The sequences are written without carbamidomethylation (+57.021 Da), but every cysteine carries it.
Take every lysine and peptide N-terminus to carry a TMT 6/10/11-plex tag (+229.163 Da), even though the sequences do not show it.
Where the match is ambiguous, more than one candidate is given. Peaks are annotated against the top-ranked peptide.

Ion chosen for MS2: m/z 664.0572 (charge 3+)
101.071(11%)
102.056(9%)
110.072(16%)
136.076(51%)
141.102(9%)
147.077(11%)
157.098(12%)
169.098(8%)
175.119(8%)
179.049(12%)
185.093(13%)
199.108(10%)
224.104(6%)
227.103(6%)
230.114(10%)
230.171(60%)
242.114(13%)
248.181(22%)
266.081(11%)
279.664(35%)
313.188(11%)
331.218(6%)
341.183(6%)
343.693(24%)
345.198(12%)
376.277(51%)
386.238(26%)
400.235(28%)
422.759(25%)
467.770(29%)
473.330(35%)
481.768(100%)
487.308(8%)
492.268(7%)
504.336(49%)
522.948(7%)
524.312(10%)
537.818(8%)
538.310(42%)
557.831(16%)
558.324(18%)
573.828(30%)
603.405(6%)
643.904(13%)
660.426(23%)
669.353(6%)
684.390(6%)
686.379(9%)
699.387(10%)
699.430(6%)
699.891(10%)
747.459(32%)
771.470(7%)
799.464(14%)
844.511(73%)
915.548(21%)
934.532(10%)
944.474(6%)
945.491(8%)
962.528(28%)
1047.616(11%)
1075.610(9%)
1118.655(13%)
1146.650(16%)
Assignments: {"imm(Q)": 101.071, "imm(Y)": 136.076, "internal AP-28": 141.102, "internal GV": 157.098, "internal AP": 169.098, "internal PS": 185.093, "internal PSG-18": 224.104, "intact tag": 230.171, "internal PSG": 242.114, "b3^2": 279.664, "internal PSGV": 341.183, "b4^2": 343.693, "y1": 376.277, "b5^2": 400.235, "y6^2": 422.759, "b6^2": 481.768, "y2-17": 487.308, "y2": 504.336, "b7^2": 538.310, "b3": 558.324, "b8^2": 573.828, "y3": 603.405, "y4": 660.426, "b4-17": 669.353, "b4": 686.379, "y5": 747.459, "a5": 771.470, "b5": 799.464, "y6": 844.511, "y7": 915.548, "a6": 934.532, "b6": 962.528, "a7": 1047.616, "b7": 1075.610, "a8": 1118.655, "b8": 1146.650}
Sequence: RGDQIYIAPSGVQK
Assignment confidence: 99%
Molecular formula: C83[13C]8H150N22[15N]2O25; Error: +4.2 ppm; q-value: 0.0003; Protein: Methylthioribulose-1-phosphate dehydratase (APIP, A0A669D747); Protein positions: 55-68; Precursor neutral mass: 1989.150 Da; Order not fixed by the main ion series: R1-D3

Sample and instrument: Organism(s): Oreochromis niloticus niloticus. Sample conditions: fraction: 5. Cleaved with trypsin. For these measurements the instrument was Q Exactive and fragmentation was done by HCD.